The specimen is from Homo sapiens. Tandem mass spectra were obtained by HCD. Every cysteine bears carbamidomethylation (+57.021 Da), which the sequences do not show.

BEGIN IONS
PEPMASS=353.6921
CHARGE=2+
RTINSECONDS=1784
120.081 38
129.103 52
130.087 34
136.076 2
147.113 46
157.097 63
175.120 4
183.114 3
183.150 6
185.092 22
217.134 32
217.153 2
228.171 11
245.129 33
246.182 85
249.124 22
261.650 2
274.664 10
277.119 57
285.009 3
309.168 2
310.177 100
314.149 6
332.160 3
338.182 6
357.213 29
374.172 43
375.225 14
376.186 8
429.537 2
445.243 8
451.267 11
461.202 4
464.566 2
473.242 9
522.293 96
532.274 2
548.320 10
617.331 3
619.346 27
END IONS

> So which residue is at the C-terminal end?
That is lysine (K).

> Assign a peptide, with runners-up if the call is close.
- SPFEVK (prob. 98%)

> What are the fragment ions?
120.081 (imm F), 129.103 (y1-H2O+), 130.087 (y1-NH3+), 147.113 (y1+), 157.097 (a2+), 185.092 (b2+), 217.134 (int(PF-CO)), 228.171 (y2-H2O+), 245.129 (int(PF)), 246.182 (y2+), 249.124 (int(FE-CO)), 261.650 (y4++), 277.119 (int(FE)), 310.177 (y5++), 314.149 (b3-H2O+), 332.160 (b3+), 357.213 (y3-H2O+), 374.172 (int(PFE)), 375.225 (y3+), 376.186 (int(FEV)), 461.202 (b4+), 473.242 (int(PFEV)), 522.293 (y4+), 619.346 (y5+)

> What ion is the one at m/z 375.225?
m/z 375.225, ion y3+, the last 3 residues (EVK), charge 1+.